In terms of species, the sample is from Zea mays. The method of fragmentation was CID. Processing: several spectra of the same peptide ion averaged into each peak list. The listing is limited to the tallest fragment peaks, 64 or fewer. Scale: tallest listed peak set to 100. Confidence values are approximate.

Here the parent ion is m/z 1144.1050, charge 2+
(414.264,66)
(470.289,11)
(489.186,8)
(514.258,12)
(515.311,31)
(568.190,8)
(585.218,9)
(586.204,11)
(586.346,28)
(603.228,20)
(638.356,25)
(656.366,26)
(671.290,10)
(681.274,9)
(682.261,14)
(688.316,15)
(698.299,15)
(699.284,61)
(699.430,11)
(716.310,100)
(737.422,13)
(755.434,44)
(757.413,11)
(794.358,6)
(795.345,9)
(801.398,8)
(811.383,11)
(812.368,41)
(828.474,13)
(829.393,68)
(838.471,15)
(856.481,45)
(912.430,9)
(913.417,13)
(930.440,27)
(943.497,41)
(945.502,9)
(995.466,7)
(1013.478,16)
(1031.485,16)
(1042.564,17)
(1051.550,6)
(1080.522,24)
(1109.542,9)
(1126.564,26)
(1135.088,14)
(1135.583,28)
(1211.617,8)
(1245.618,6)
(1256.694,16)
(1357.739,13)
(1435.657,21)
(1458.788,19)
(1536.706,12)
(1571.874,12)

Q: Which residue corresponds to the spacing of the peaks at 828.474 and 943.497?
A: The residue mass of aspartate (D) is 115.027, which matches the gap of 115.023.

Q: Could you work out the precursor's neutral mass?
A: The calculation (m/z − 1.00728) × 2 returns 2286.195 Da.

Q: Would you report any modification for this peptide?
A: Modifications to report: none.

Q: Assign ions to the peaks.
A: 414.264 y4; 489.186 b5; 515.311 y5; 585.218 b6-H2O; 586.204 b6-NH3; 586.346 y6; 603.228 b6; 688.316 a7; 698.299 b7-H2O; 699.284 b7-NH3; 699.430 y7; 716.310 b7; 801.398 a8; 811.383 b8-H2O; 812.368 b8-NH3; 828.474 y8; 829.393 b8; 912.430 b9-H2O; 913.417 b9-NH3; 930.440 b9; 943.497 y9; 1013.478 b10-H2O; 1031.485 b10; 1042.564 y10; 1051.550 y20^2; 1126.564 b11-H2O; 1135.088 precursor-H2O^2; 1135.583 precursor-NH3^2; 1245.618 b12; 1256.694 y12; 1357.739 y13; 1458.788 y14; 1571.874 y15

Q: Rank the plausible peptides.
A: ANSESNIITTITVDEIATPGLK (99%)